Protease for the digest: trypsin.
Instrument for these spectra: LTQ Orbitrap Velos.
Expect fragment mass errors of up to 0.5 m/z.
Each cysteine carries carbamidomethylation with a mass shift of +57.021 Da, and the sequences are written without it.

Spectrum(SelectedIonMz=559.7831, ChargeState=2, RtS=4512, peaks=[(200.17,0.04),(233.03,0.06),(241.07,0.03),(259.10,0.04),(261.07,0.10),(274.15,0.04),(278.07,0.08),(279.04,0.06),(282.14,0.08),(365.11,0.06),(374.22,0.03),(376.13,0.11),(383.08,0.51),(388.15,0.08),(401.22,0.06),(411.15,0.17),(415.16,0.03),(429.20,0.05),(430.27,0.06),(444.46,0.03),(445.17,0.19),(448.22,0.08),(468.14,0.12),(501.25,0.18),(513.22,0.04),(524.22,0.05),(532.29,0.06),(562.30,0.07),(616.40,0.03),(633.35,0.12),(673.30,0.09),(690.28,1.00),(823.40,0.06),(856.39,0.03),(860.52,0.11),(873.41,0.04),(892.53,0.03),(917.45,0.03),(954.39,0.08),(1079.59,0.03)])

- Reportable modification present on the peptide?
  No, nothing to report.

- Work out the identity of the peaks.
  y_2 278.07
y_4 448.22
y_5 562.30
y_5(2+) 282.14
y_6 633.35
y_7 690.28
y_9 860.52
b_2 259.10
b_4 429.20
y_2-17 261.07
y_3-17 374.22
y_4-18 430.27
y_7-17 673.30
b_2-18 241.07
b_4-18 411.15
b_5-18 468.14
b_9-18 823.40
b_10-18 954.39
a_4 401.22

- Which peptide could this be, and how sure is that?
  EEGIGANGLMK (confidence 0.99)

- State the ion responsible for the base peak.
  That peak, m/z 690.28, is y_7: the last 7 residues (GANGLMK), charge 1+.

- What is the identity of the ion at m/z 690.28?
  m/z: 690.28 | Ion: y_7 | Description: the last 7 residues (GANGLMK), charge 1+

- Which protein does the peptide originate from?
  Mitochondrial carrier family protein (CGC20_14520, A0A504XP48), residues 72 to 82 (not unique: other genes encoding it, 2).

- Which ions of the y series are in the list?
  y2, y4, y5, y6, y7 and y9.